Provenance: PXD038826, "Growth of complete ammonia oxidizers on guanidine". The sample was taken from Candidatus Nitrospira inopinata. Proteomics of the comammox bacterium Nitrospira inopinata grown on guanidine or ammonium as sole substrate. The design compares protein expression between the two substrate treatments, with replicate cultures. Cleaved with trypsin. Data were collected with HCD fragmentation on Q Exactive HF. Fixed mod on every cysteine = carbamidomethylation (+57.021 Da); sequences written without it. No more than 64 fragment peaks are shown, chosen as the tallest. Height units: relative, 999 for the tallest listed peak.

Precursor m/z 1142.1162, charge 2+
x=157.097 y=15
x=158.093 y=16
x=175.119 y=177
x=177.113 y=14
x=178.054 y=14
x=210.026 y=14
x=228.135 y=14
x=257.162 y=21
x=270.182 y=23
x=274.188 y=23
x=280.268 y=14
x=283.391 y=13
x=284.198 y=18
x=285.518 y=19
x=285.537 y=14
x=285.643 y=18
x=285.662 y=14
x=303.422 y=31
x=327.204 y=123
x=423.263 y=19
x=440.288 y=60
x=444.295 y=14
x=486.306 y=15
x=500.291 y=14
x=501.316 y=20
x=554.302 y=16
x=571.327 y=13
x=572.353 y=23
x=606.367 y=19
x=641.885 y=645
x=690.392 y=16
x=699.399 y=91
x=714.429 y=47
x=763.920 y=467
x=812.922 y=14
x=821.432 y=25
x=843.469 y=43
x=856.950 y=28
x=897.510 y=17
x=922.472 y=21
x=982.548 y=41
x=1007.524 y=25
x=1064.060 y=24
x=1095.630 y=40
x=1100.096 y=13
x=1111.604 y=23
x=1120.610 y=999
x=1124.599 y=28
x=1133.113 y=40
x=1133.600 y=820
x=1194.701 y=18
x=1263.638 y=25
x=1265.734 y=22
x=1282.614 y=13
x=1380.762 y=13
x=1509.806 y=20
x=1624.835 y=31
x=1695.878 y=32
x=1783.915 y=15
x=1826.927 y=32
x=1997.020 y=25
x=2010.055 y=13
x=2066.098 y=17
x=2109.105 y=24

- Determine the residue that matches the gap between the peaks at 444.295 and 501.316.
  The gap is 57.021, which matches glycine (G), residue mass 57.021.

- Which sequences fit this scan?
  #1 [Carbamyl]-LIGLMADEDAVIREAAAGAVVR - probable

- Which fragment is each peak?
  157.097 b1, 158.093 y1-NH3, 175.119 y1, 228.135 internal GAV, 257.162 y2-NH3, 270.182 b2, 274.188 y2, 284.198 internal IGL, 327.204 b3, 440.288 b4, 444.295 y4, 501.316 y5, 571.327 b5, 572.353 y6, 606.367 y12++, 641.885 y13++, 690.392 y14-H2O++, 699.399 y14++, 714.429 y8, 763.920 y15++, 812.922 y16-NH3++, 821.432 y16++, 843.469 y9, 856.950 y17++, 922.472 y18++, 982.548 y10-NH3, 1007.524 y20++, 1064.060 y21++, 1095.630 y11-NH3, 1133.113 parent-H2O++, 1133.600 parent-NH3++, 1194.701 y12-NH3, 1265.734 y13-NH3, 1380.762 y14-NH3, 1509.806 y15-NH3, 1624.835 y16-NH3, 1695.878 y17-NH3, 1826.927 y18-NH3, 1997.020 y20-NH3, 2010.055 b20, 2109.105 b21

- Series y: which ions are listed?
  y1, y2, y4, y5, y6, y8, y9, y12, y13, y14, y15, y16, y17, y18, y20 and y21.